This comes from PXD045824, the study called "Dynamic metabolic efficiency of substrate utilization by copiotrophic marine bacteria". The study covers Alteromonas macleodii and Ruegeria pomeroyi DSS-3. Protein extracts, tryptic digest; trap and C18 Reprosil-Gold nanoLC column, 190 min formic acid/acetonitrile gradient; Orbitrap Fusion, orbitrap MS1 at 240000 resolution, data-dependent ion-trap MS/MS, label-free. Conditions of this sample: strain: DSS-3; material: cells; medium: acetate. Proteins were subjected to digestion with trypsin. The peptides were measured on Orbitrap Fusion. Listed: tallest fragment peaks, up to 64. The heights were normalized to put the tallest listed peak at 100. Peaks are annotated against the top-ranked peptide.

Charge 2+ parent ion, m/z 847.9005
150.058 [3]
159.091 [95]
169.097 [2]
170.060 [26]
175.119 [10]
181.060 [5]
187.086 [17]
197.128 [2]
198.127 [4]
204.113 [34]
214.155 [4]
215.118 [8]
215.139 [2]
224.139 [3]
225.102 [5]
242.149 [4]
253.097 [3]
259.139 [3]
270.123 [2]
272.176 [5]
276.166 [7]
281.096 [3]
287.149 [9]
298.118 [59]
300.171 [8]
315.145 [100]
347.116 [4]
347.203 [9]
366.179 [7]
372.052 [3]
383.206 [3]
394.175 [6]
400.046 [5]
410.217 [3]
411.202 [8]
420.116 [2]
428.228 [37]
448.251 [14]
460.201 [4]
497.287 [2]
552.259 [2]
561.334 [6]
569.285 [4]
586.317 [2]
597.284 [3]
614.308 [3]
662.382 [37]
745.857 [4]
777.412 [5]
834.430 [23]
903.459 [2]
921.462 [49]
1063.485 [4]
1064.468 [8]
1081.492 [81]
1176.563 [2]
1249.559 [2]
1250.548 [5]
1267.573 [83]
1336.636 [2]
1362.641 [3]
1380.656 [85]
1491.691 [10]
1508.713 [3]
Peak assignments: y1 +R = 175.119, y2 +T = 276.166, y3 +A = 347.203, y4 +T = 448.251, y5 +L = 561.334, y6 +T = 662.382, y7 +D = 777.412, y8 +G = 834.430, y9 +S = 921.462, y10 +C(+57.02) = 1081.492, y11 +W = 1267.573, y12 +L = 1380.656, y13 +Q = 1508.713, b2 +WQ = 315.145, b3 +L = 428.228, b4 +W = 614.308, y2-NH3 = 259.139, y9-H2O = 903.459, y10-H2O = 1063.485, y10-NH3 = 1064.468, y11-H2O = 1249.559, y11-NH3 = 1250.548, y12-H2O = 1362.641, y13-NH3 = 1491.691, y13-H2O++ = 745.857, b2-NH3 = 298.118, b3-H2O = 410.217, b3-NH3 = 411.202, b4-NH3 = 597.284, a2 = 287.149, internal-TL-H2O = 197.128, internal-QL-CO = 214.155, internal-TL = 215.139, internal-QL = 242.149, internal-LW-CO = 272.176, internal-LW = 300.171, internal-WC(+57.02) = 347.116, internal-C(+57.02)SGD = 420.116, internal-LWC(+57.02) = 460.201, imm(W) = 159.091
Suggested sequence: WQLWC(+57.02)SGDTLTATR (confidence 99%)
Formula: C74H111N21O23S
Calculated monoisotopic mass: 1693.7882 Da
Mass error: -1.1 ppm
Bond coverage: 13 of 13
Neutral mass: 1693.786 Da